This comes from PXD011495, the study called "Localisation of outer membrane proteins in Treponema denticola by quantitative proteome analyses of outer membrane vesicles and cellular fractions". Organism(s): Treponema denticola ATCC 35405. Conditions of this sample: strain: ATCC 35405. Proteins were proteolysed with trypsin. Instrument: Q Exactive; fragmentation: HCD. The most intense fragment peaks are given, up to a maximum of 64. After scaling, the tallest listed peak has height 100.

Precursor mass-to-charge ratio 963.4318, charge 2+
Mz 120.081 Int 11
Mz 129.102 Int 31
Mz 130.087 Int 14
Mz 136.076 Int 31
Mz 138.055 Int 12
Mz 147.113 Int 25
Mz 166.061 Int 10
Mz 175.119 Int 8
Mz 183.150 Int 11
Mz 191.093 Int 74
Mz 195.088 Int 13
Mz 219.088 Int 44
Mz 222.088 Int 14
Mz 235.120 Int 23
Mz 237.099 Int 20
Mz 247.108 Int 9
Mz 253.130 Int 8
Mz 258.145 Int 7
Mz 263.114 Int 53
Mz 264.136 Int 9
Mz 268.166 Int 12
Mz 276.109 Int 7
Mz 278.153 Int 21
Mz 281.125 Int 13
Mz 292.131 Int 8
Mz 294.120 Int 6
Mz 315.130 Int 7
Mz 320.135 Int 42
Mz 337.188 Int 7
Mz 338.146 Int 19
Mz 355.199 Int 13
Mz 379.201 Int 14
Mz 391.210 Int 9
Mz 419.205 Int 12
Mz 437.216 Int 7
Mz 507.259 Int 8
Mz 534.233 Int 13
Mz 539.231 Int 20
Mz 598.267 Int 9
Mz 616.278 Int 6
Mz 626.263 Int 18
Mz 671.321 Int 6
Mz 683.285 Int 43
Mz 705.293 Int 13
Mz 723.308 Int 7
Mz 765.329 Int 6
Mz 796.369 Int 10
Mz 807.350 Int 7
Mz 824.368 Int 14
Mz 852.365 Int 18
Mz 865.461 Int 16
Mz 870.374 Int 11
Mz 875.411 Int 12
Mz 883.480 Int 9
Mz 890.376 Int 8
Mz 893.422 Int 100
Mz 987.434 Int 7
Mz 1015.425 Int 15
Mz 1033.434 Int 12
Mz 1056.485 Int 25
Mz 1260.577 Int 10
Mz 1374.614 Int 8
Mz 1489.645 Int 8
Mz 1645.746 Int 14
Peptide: [Acetyl]-THGVDNGFYPLGSC[Carbamidomethyl]TMK
Estimated confidence: probable, 90%
Modified residues: acetylation on the N-terminus and carbamidomethylation on C14 | Precursor mass error: +2.2 ppm | Matched intensity: 67% | Protein match: Probable glycine dehydrogenase (decarboxylating) subunit 2 (gcvPB, P62031) | Residues: 58-74 | Observed mass: 1924.849 Da
Ions assigned: 147.113 (y1) | 278.153 (y2) | 379.201 (y3) | 539.231 (y4) | 626.263 (y5) | 683.285 (y6) | 796.369 (y7) | 893.422 (y8) | 1056.485 (y9) | 1260.577 (y11) | 1374.614 (y12) | 1489.645 (y13) | 1645.746 (y15) | 281.125 (b2) | 338.146 (b3) | 437.216 (b4) | 723.308 (b7) | 870.374 (b8) | 1033.434 (b9) | 890.376 (b16(2+)) | 129.102 (y1-H2O) | 130.087 (y1-NH3) | 875.411 (y8-H2O) | 263.114 (b2-H2O) | 320.135 (b3-H2O) | 419.205 (b4-H2O) | 534.233 (b5-H2O) | 705.293 (b7-H2O) | 852.365 (b8-H2O) | 1015.425 (b9-H2O) | 765.329 (b14-H2O(2+)) | 253.130 (a2) | 195.088 (internal-HG) | 258.145 (internal-LGS) | 268.166 (internal-PLG) | 355.199 (internal-PLGS) | 616.278 (internal-PLGSC[Carbamidomethyl]T) | 120.081 (F immonium) | 136.076 (Y immonium)